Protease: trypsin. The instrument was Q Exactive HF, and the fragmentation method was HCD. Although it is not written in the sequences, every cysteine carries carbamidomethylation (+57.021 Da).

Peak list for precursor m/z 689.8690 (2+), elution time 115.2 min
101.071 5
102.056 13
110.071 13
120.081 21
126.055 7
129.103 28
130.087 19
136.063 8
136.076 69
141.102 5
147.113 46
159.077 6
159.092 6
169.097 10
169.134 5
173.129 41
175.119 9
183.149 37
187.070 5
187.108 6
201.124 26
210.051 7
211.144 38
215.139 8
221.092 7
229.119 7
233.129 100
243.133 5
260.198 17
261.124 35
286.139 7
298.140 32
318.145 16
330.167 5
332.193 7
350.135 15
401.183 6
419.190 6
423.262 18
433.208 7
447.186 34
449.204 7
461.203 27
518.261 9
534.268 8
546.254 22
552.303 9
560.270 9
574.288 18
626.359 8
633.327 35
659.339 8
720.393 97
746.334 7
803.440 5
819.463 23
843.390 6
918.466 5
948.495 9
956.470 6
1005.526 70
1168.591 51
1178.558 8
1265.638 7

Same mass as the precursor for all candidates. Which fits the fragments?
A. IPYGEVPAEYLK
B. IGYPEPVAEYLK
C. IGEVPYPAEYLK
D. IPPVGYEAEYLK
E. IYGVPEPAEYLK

A fits best.

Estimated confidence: firm
Peak assignments: 147.113 y1; 260.198 y2; 423.262 y3; 552.303 y4; 720.393 y6; 819.463 y7; 948.495 y8; 1005.526 y9; 1168.591 y10; 1265.638 y11; 633.327 y11++; 211.144 b2; 560.270 b5; 659.339 b6; 956.470 b9; 129.103 y1-H2O; 130.087 y1-NH3; 183.149 a2; 141.102 int. PA-CO; 159.077 int. GE-CO; 169.097 int. PA; 187.070 int. GE; 201.124 int. EV-CO; 221.092 int. YG; 229.119 int. EV; 233.129 int. PY-CO; 261.124 int. PY; 286.139 int. GEV; 298.140 int. PAE; 318.145 int. PYG; 350.135 int. YGE; 447.186 int. PYGE; 449.204 int. YGEV; 461.203 int. PAEY; 546.254 int. PYGEV; 574.288 int. PAEYL; 102.056 immonium E; 136.076 immonium Y